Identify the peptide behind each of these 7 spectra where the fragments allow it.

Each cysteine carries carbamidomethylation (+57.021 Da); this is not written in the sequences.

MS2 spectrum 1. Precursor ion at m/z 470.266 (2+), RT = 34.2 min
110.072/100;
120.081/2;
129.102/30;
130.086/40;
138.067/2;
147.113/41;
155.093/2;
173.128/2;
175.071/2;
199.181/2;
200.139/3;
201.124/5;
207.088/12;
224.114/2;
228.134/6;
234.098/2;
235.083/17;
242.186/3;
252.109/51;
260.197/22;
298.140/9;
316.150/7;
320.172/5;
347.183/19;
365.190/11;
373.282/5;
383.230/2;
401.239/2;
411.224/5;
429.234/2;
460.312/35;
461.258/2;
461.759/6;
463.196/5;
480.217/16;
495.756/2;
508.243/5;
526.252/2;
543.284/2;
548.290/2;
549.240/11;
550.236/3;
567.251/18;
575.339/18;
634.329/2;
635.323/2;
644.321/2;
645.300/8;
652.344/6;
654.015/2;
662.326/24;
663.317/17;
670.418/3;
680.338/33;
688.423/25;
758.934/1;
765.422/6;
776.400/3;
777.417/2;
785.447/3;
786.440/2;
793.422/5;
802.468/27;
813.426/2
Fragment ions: 147.113 = y1 +K, 260.197 = y2 +I, 373.282 = y3 +L, 460.312 = y4 +S, 575.339 = y5 +N(+0.98), 688.423 = y6 +L, 802.468 = y7 +N, 252.109 = b2 +HN, 365.190 = b3 +L, 480.217 = b4 +N(+0.98), 567.251 = b5 +S, 680.338 = b6 +L, 793.422 = b7 +I, 129.102 = y1-H2O, 130.086 = y1-NH3, 242.186 = y2-H2O, 670.418 = y6-H2O, 785.447 = y7-NH3, 234.098 = b2-H2O, 235.083 = b2-NH3, 347.183 = b3-H2O, 463.196 = b4-NH3, 549.240 = b5-H2O, 662.326 = b6-H2O, 663.317 = b6-NH3, 776.400 = b7-NH3, 224.114 = a2, 652.344 = a6, 765.422 = a7, 461.258 = precursor-H2O++, 461.759 = precursor-NH3++, 173.128 = internal SL-CO, 200.139 = internal NL-CO, 201.124 = internal SL, 228.134 = internal NL, 298.140 = internal LN(+0.98)S-H2O, 316.150 = internal LN(+0.98)S, 429.234 = internal LN(+0.98)SL, 110.072 = immonium H
Candidates, best first:
* HNLN(+0.98)SLIK - 0.99
PTMs: deamidation on N4 | Intensity explained: 89% | Precursor neutral mass: 938.517 Da

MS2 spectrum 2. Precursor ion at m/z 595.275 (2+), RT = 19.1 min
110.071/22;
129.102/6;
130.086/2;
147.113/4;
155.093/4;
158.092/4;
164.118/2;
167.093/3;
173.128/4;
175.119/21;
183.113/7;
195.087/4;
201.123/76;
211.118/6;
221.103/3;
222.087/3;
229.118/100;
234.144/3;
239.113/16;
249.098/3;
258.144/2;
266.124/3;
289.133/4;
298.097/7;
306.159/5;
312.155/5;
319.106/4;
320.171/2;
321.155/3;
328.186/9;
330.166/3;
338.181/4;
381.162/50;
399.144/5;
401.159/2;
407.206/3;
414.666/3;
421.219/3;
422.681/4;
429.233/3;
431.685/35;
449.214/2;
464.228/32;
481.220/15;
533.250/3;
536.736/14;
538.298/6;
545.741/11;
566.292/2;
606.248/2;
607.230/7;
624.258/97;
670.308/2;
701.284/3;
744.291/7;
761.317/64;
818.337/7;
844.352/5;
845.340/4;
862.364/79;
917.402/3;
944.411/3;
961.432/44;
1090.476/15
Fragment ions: 175.119 = y1 +R, 306.159 = y2 +M, 407.206 = y3 +T, 464.228 = y4 +G, 624.258 = y5 +C, 761.317 = y6 +H, 381.162 = y6++, 862.364 = y7 +T, 431.685 = y7++, 961.432 = y8 +V, 481.220 = y8++, 1090.476 = y9 +E, 545.741 = y9++, 229.118 = b2 +VE, 328.186 = b3 +V, 429.233 = b4 +T, 566.292 = b5 +H, 158.092 = y1-NH3, 289.133 = y2-NH3, 606.248 = y5-H2O, 607.230 = y5-NH3, 744.291 = y6-NH3, 844.352 = y7-H2O, 845.340 = y7-NH3, 422.681 = y7-H2O++, 944.411 = y8-NH3, 536.736 = y9-H2O++, 201.123 = a2, 538.298 = a5, 211.118 = internal TH-CO, 221.103 = internal TH-H2O, 239.113 = internal TH, 298.097 = internal HC, 312.155 = internal EVT-H2O, 319.106 = internal CGT, 320.171 = internal VTH-H2O, 330.166 = internal EVT, 338.181 = internal VTH, 399.144 = internal THC, 110.071 = immonium H
Candidates, best first:
* VEVTHCGTMR - 0.99
PTMs: only the fixed ones | Intensity explained: 91% | Precursor neutral mass: 1188.535 Da

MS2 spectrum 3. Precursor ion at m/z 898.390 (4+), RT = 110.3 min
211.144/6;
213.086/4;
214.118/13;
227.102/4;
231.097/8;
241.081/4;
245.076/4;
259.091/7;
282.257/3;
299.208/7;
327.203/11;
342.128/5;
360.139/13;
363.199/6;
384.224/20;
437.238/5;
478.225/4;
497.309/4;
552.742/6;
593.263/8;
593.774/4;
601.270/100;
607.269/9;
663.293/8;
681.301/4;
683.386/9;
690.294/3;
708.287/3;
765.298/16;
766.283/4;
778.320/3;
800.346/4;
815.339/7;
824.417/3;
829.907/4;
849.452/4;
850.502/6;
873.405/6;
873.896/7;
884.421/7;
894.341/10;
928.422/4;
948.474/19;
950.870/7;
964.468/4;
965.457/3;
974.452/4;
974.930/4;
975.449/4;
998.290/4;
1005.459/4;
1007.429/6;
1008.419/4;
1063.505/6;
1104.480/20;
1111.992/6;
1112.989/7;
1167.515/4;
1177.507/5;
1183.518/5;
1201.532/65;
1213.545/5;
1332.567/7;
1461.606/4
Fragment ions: 363.199 = y3 +TSR, 478.225 = y4 +D, 765.298 = y7 +GDD, 894.341 = y8 +E, 1007.429 = y9 +L, 1104.480 = y10 +P, 552.742 = y10++, 1201.532 = y11 +P, 601.270 = y11++, 1332.567 = y12 +M, 1461.606 = y13 +E, 214.118 = b2 +(+43.01)-LG, 327.203 = b3 +L, 384.224 = b4 +G, 497.309 = b5 +I, 1183.518 = y11-H2O, 299.208 = a3, 211.144 = internal PL, 213.086 = internal DP, 231.097 = internal TE, 241.081 = internal EE-H2O, 245.076 = internal DE, 259.091 = internal EE, 342.128 = internal TEE-H2O, 360.139 = internal TEE, 437.238 = internal PPLE
Candidates, best first:
* (+43.01)-LGLGIDEDDPTADDTSAAVTEEMPPLEGDDDTSR - 0.90
PTMs: carbamylation on the N-terminus | Intensity explained: 64% | Precursor neutral mass: 3589.531 Da

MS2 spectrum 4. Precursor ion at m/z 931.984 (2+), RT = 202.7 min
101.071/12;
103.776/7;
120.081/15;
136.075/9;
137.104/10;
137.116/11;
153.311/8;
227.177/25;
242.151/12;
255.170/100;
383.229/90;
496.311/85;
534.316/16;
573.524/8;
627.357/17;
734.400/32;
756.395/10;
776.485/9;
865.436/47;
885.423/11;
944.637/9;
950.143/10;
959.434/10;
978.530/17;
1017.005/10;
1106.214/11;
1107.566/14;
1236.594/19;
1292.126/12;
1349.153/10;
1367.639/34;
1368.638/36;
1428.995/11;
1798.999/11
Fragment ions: 1236.594 = y10, 1367.639 = y11 +M, 227.177 = b2 +LI, 1368.638 = y11 13C
Candidates, best first:
* LIRLMEEIMSEKENK - 0.60
* anything else - 0.40
Precursor neutral mass: 1861.953 Da

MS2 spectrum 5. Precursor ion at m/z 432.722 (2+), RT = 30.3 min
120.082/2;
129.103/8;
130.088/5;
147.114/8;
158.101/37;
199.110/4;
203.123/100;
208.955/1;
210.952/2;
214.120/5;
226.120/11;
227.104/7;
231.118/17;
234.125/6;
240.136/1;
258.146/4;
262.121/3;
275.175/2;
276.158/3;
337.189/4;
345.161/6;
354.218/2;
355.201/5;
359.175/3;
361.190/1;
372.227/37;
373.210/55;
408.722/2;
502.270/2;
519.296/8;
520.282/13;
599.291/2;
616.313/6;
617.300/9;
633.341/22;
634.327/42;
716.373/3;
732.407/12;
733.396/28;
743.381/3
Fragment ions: 147.114 = y1 +K, 276.158 = y2 +Q(+0.98), 373.210 = y3 +P, 520.282 = y4 +F, 634.327 = y5 +N, 733.396 = y6 +V, 231.118 = b2 +MV, 345.161 = b3 +N, 129.103 = y1-H2O, 130.088 = y1-NH3, 258.146 = y2-H2O, 355.201 = y3-H2O, 502.270 = y4-H2O, 617.300 = y5-NH3, 716.373 = y6-NH3, 203.123 = a2, 199.110 = internal PQ(+0.98)-CO, 214.120 = internal VN, 227.104 = internal PQ(+0.98), 234.125 = internal NF-CO, 262.121 = internal NF, 359.175 = internal NFP, 361.190 = internal VNF, 120.082 = immonium F
Candidates, best first:
* MVNFPQ(+0.98)K - 0.90
* MVN(+0.98)FPQK - 0.05
Same sequence; the site is what is uncertain.
PTMs: deamidation on Q6 | Intensity explained: 69% | Precursor neutral mass: 863.429 Da

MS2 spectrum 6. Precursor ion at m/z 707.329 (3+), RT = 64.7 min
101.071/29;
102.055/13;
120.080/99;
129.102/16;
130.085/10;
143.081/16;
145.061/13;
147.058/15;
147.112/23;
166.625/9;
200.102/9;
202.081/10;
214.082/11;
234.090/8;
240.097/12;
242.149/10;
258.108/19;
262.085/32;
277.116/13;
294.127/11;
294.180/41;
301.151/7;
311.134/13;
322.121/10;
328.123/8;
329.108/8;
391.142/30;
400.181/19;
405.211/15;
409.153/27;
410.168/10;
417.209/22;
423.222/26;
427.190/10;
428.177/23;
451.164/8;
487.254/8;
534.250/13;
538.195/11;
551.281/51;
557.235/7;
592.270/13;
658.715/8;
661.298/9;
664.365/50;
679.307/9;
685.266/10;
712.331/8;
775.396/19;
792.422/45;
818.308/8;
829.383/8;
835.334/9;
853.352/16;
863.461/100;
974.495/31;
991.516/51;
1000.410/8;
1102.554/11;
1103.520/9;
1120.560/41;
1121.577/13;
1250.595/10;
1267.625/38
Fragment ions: 147.112 = y1 +K, 294.180 = y2 +F, 423.222 = y3 +E, 551.281 = y4 +Q, 664.365 = y5 +I, 792.422 = y6 +Q, 863.461 = y7 +A, 991.516 = y8 +Q, 1120.560 = y9 +E, 1267.625 = y10 +F, 853.352 = b8, 1000.410 = b9 +F, 129.102 = y1-H2O, 130.085 = y1-NH3, 405.211 = y3-H2O, 534.250 = y4-NH3, 775.396 = y6-NH3, 974.495 = y8-NH3, 487.254 = y8-H2O++, 1102.554 = y9-H2O, 1250.595 = y10-NH3, 835.334 = b8-H2O, 200.102 = internal QA, 202.081 = internal SN, 240.097 = internal EQ-H2O, 242.149 = internal QI, 258.108 = internal EQ, 277.116 = internal FE, 301.151 = internal SNV, 101.071 = immonium Q, 102.055 = immonium E, 120.080 = immonium F
Candidates, best first:
* (+43.01)-GSSNVFSMFEQAQIQEFK - 0.99
PTMs: carbamylation on the N-terminus | Intensity explained: 67% | Precursor neutral mass: 2118.965 Da

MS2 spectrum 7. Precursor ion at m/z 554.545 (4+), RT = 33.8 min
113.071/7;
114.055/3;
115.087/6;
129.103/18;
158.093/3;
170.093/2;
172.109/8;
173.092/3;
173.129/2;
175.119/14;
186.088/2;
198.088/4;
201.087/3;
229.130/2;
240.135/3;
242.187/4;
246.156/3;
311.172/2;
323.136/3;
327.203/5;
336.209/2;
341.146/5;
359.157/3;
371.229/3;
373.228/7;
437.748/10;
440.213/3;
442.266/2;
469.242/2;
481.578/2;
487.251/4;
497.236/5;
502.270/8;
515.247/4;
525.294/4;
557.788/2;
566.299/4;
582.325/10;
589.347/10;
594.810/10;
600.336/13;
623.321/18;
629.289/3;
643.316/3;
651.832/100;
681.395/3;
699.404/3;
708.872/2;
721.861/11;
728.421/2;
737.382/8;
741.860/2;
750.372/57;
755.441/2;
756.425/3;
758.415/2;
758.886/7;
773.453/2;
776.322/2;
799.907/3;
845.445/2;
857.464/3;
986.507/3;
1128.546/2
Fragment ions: 175.119 = y1 +R, 246.156 = y2 +A, 589.347 = y5 +PFV, 373.228 = y6++ +R, 437.748 = y7++ +E, 502.270 = y8++ +E, 566.299 = y9++ +Q, 594.810 = y10++ +G, 623.321 = y11++ +G, 651.832 = y12++ +G, 487.251 = y13+++ +R(+0.98), 758.886 = y14++ +G, 242.187 = b2 +LK, 371.229 = b3 +E, 442.266 = b4 +A, 600.336 = b6 +GT, 699.404 = b7 +V, 756.425 = b8 +G, 158.093 = y1-NH3, 229.130 = y2-NH3, 728.421 = y6-NH3, 857.464 = y7-NH3, 986.507 = y8-NH3, 557.788 = y9-NH3++, 643.316 = y12-NH3++, 721.861 = y13-NH3++, 750.372 = y14-NH3++, 799.907 = y15-NH3++, 582.325 = b6-H2O, 681.395 = b7-H2O, 173.092 = internal EA-CO, 186.088 = internal GQ, 201.087 = internal EA, 359.157 = internal EAGT
Candidates, best first:
* LKEAGTVGR(+0.98)GGGQEERPFVAR - 0.95
PTMs: citrullination on R9 | Intensity explained: 74% | Precursor neutral mass: 2214.151 Da

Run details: Taxon: Homo sapiens. Enzyme used for proteolysis: trypsin. Fragment ions were generated by HCD.